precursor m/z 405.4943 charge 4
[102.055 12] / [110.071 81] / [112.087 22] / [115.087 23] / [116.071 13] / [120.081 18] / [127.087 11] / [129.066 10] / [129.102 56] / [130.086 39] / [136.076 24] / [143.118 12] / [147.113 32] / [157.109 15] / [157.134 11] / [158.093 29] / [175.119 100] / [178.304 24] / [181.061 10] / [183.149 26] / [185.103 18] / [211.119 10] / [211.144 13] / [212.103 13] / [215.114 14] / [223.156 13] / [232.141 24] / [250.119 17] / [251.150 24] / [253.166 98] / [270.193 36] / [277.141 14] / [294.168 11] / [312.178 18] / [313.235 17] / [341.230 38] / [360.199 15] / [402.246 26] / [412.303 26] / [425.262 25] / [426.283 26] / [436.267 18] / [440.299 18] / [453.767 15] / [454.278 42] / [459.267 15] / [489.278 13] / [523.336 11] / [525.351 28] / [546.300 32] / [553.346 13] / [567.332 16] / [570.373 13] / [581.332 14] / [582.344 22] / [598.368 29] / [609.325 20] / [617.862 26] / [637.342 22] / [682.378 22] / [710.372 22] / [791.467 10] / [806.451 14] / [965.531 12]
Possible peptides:
1. IRPSVTHRPFAPIK, probability 0.90
Modified residues: none; Chemical formula: C75H123N23O17; Monoisotopic mass: 1617.9467 Da; From protein: Homogentisate 1,2-dioxygenase (O3P69_009501, A0AAW0SU86); Position in protein: 65-78; Protein's organism: Scylla paramamosain; Neutral mass: 1617.948 Da
Identified fragments:
  110.07 imm H
  112.09 imm R-NH3
  120.08 imm F
  127.09 b2-NH3 2+
  129.10 y1-H2O
  130.09 y1-NH3
  147.11 y1
  175.12 b3-H2O 2+
  253.17 b2-NH3
  270.19 b2
  426.28 a4
  436.27 b4-H2O
  454.28 b4
  525.35 a5
  553.35 b5
  617.86 y11-H2O 2+

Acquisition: The analysed material came from Scylla paramamosain. Label-free proteomics of mud crab gills to study responses to low (5 ppt) and high (33 ppt) salinity compared with 25 ppt control, after 6 hours and 10 days of exposure. Three individuals per group were sampled. Proteins were subjected to digestion with trypsin. Measured on Orbitrap Fusion Lumos (HCD).